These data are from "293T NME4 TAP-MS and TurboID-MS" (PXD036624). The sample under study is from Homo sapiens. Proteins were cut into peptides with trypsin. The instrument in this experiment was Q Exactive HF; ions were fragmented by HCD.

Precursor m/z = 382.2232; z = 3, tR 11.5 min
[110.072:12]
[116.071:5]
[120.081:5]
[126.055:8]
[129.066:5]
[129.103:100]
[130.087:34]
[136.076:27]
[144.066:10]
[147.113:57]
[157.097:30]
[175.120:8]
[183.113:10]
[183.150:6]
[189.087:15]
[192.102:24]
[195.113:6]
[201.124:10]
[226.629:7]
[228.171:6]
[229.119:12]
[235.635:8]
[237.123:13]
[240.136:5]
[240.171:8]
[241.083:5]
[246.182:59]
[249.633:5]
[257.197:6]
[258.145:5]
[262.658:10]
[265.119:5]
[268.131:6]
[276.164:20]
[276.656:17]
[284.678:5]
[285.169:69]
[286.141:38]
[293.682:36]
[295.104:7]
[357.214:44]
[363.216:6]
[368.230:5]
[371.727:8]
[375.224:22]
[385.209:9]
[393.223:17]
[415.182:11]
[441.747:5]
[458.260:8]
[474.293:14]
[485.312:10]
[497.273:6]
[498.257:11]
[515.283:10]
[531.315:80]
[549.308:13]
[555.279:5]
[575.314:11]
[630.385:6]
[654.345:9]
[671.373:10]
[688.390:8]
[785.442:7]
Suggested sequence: KKEEVGVEVK
ID confidence: high, 99%
Modifications: none | Formula: C50H89N13O17 | Error: -1.9 ppm | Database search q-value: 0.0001 | Protein's organism: Homo sapiens | Observed mass: 1143.648 Da | Order taken from the database: none
Peak identities: y_1 147.11, y_2 246.18, y_3 375.22, y_4 474.29, y_5 531.32, y_6 630.39, b_2 257.20, b_2++ 129.10, b_4 515.28, b_4++ 258.15, b_6 671.37, y_1-NH3 130.09, y_2-H2O 228.17, y_3-H2O 357.21, b_2-NH3 240.17, b_3-H2O 368.23, b_4-H2O 497.27, b_4-NH3 498.26, b_4-NH3++ 249.63, b_6-NH3 654.35, int VG 157.10, int EV-CO 201.12, int EV 229.12, int EVG-H2O 268.13, int EVG 286.14, int EVGV 385.21, int EEVG 415.18